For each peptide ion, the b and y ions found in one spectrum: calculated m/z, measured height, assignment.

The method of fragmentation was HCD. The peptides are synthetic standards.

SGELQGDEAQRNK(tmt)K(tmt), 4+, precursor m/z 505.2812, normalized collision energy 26
(145.061,12) [b2]
(274.103,27) [b3]
(387.187,8) [b4]
(401.596,4) [y6(3+)]
(444.610,12) [y7(3+)]
(482.952,4) [y8(3+)]
(501.960,86) [y9(3+)]
(515.246,2) [b5]
(544.646,100) [y10(3+)]
(582.341,77) [y11(3+)]
(625.355,24) [y12(3+)]
(644.362,12) [y13(3+)]
(752.436,2) [y9(2+)]

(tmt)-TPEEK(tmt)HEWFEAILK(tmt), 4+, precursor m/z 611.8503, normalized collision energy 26
(245.184,3) [y2(2+)]
(301.726,3) [y3(2+)]
(376.276,29) [y1]
(394.229,2) [b6(3+)]
(437.243,13) [b7(3+)]
(489.360,51) [y2]
(499.270,20) [b8(3+)]
(522.310,3) [b5(2+)]
(548.292,20) [b9(3+)]
(590.840,6) [b6(2+)]
(591.307,55) [b10(3+)]
(602.444,18) [y3]
(614.986,100) [b11(3+)]
(652.680,32) [b12(3+)]
(655.361,11) [b7(2+)]
(673.481,16) [y4]
(690.375,8) [b13(3+)]
(748.401,5) [b8(2+)]
(802.524,9) [y5]
(821.935,4) [b9(2+)]
(886.456,7) [b10(2+)]
(921.975,14) [b11(2+)]
(949.592,5) [y6]
(978.517,4) [b12(2+)]
(1135.671,1) [y7]

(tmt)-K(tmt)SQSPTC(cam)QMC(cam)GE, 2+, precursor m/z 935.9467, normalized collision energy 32
(365.113,22) [y3]
(496.153,7) [y4]
(544.329,8) [b6(2+)]
(587.428,13) [b1]
(624.212,3) [y5]
(624.345,21) [b7(2+)]
(688.374,100) [b8(2+)]
(753.894,61) [b9(2+)]
(784.242,4) [y6]
(802.519,20) [b3]
(833.909,42) [b10(2+)]
(862.420,21) [b11(2+)]
(889.551,26) [b4]
(982.343,11) [y8]
(1069.375,6) [y9]
(1087.651,11) [b6]
(1247.682,7) [b7]
(1375.740,8) [b8]
(1506.781,8) [b9]

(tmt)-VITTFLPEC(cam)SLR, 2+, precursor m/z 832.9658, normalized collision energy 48
(175.119,56) [y1]
(288.203,11) [y2]
(329.239,100) [b1]
(375.235,8) [y3]
(442.323,34) [b2]
(535.266,20) [y4]
(543.370,24) [b3]
(644.418,28) [b4]
(664.308,2) [y5]
(761.361,11) [y6]
(791.486,12) [b5]
(874.445,4) [y7]
(904.570,4) [b6]
(1021.514,2) [y8]
(1122.561,2) [y9]
(1223.609,1) [y10]
(1336.693,2) [y11]

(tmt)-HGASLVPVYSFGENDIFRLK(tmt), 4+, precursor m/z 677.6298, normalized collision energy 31
(248.147,2) [b3(2+)]
(291.664,11) [b4(2+)]
(348.206,21) [b5(2+)]
(367.229,2) [b1]
(376.276,13) [y1]
(397.740,13) [b6(2+)]
(424.251,2) [b2]
(446.266,9) [b7(2+)]
(453.310,4) [y5(2+)]
(489.360,4) [y2]
(495.288,5) [b3]
(495.800,3) [b8(2+)]
(567.845,5) [y7(2+)]
(577.332,2) [b9(2+)]
(582.320,21) [b4]
(632.367,5) [y8(2+)]
(638.682,23) [y14(3+)]
(660.877,35) [y9(2+)]
(671.705,3) [y15(3+)]
(695.404,50) [b5]
(734.411,23) [y10(2+)]
(777.927,50) [y11(2+)]
(794.472,70) [b6]
(859.459,81) [y12(2+)]
(908.993,17) [y13(2+)]
(957.520,100) [y14(2+)]
(990.593,6) [b8]
(1007.054,4) [y15(2+)]